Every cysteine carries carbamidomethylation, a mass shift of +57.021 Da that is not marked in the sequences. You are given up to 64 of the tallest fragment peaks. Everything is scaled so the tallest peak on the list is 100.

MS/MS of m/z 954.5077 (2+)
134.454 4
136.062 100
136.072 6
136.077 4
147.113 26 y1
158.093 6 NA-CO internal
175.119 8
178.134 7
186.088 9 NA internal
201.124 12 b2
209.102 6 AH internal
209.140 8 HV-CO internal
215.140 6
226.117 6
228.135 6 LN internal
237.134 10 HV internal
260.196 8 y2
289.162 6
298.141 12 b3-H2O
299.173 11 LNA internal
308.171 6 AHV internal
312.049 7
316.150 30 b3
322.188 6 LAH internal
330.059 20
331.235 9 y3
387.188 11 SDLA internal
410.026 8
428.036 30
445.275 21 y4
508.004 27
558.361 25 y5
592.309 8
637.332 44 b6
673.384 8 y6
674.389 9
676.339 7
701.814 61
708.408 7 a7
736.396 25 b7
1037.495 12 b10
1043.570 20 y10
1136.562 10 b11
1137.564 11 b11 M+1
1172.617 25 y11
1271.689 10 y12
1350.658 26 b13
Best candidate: LSDLAHVEGDVVDLNALK
Certainty: secure, 99%
Lower-ranked matches: -
Theoretical neutral mass: 1907.0000 Da
Precursor error: +0.4 ppm
Backbone bonds with an ion: 13 of 17
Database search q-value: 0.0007
Source protein: Large ribosomal subunit protein uL15 (rplO, A6TEV3)
Protein's organism: Klebsiella pneumoniae
Precursor neutral mass: 1907.001 Da
Residues whose order the peaks leave open: L1-S2, L4-H6, G9-D10

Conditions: Biological source: Klebsiella pneumoniae. Experimental condition: extract: phosphopeptide enrichment. The proteins were cleaved with trypsin. Instrument: TripleTOF 5600.